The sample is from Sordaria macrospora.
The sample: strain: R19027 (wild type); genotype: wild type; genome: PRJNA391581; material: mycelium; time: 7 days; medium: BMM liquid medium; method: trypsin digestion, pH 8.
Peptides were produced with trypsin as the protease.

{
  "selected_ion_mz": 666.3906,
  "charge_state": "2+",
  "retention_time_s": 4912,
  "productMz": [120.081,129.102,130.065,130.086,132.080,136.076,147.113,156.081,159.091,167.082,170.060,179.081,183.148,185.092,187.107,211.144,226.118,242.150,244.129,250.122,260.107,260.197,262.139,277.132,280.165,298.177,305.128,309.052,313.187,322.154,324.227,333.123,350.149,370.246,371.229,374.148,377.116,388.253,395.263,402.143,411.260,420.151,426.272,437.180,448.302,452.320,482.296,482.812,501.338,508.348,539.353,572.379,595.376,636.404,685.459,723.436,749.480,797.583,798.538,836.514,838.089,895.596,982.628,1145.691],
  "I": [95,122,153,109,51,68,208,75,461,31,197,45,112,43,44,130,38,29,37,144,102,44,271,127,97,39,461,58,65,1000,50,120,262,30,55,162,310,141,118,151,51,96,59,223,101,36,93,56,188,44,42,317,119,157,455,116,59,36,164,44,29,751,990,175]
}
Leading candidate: WYSPILALQIK [0.99]
Theoretical neutral mass: 1330.7649 Da
Share of listed intensity explained: 68%
Protein match: Uncharacterized protein (SMACR_07351, A0A8S8ZNR5)
Residues: 620-630
Organism: Sordaria macrospora
Observed mass: 1330.767 Da
Stretches of unproven order: none
Assigned peaks: 129.102 y1-18; 130.086 y1-17; 136.076 immonium Y; 147.113 y1; 159.091 immonium W; 167.082 internal SP-18; 183.148 internal PI-28; 185.092 internal SP; 211.144 internal PI; 242.150 internal LQ; 260.197 y2; 280.165 internal SPI-18; 298.177 internal SPI; 313.187 internal ALQ; 322.154 a2; 324.227 internal PIL; 350.149 b2; 370.246 y3-18; 371.229 y3-17; 388.253 y3; 395.263 internal PILA; 411.260 internal SPIL; 426.272 internal LALQ; 437.180 b3; 448.302 y8^2; 482.812 y9-18^2; 501.338 y4; 508.348 internal PILAL; 572.379 y5; 636.404 internal PILALQ; 685.459 y6; 798.538 y7; 895.596 y8; 982.628 y9; 1145.691 y10